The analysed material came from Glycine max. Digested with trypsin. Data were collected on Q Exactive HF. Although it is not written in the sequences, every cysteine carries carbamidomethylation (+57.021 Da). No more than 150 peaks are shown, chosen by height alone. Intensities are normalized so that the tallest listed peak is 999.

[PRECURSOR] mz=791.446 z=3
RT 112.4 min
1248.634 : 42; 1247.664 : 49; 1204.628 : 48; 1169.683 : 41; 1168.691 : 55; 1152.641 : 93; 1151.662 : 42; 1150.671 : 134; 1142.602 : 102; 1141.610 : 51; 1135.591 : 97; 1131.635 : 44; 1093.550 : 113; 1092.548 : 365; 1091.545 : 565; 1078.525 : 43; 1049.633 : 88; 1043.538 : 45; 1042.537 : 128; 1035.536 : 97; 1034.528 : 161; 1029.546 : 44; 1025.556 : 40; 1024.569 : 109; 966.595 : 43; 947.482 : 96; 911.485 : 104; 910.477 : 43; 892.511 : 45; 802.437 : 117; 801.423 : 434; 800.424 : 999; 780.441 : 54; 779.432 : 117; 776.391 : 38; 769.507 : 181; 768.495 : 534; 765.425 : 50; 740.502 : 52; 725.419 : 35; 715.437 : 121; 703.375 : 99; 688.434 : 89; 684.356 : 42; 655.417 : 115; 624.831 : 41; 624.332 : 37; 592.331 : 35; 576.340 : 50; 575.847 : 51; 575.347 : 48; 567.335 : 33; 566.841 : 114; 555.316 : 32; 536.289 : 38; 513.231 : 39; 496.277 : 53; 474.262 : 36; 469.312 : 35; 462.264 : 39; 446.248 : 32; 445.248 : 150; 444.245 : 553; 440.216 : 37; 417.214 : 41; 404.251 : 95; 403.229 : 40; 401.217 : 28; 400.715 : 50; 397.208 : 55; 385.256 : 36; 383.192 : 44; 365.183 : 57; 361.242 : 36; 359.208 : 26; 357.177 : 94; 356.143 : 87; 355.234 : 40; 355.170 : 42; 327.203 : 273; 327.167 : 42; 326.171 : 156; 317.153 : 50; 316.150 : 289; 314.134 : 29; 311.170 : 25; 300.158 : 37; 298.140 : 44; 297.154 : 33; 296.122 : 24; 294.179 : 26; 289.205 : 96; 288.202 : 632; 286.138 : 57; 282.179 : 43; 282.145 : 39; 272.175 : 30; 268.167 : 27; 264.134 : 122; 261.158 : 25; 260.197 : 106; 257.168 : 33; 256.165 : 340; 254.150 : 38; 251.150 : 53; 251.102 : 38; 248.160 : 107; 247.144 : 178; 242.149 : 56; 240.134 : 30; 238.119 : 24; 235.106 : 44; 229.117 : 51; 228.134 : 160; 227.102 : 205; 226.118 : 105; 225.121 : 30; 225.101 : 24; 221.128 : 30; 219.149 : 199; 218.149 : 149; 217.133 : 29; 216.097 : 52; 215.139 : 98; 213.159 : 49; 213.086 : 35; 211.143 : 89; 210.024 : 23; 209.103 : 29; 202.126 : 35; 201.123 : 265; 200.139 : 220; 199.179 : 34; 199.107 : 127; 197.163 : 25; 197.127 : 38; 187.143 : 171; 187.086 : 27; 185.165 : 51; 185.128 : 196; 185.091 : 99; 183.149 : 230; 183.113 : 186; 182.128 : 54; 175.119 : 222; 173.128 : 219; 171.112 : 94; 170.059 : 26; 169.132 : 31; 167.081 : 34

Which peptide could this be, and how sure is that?
KLNLSVLPTTTIGSFPQTADLR [almost certain]

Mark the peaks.
175.119: y1; 288.202: y2; 403.229: y3; 474.262: y4; 703.375: y6; 800.424: y7; 400.715: y7^2; 1034.528: y9; 1091.545: y10; 1204.628: y11; 469.312: b4; 655.417: b6; 768.495: b7; 966.595: b9; 1168.691: b11; 1049.633: b10-18; 1150.671: b11-18; 575.847: b11-18^2; 576.340: b11-17^2; 740.502: a7; 327.167: internal PQT; 513.231: internal PQTAD; 289.205: y2 13C; 401.217: y7^2 13C; 801.423: y7 13C; 1035.536: y9 13C; 1092.548: y10 13C; 1093.550: y10 13C2

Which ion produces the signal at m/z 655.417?
You are looking at b6 at m/z 655.417, which corresponds to the first 6 residues (KLNLSV), charge 1+.

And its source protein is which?
5-methyltetrahydropteroyltriglutamate--homocysteine S-methyltransferase (LOC100776541, I1JWK3), residues 464 to 485.

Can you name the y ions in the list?
y1, y2, y3, y4, y6, y7, y9, y10 and y11.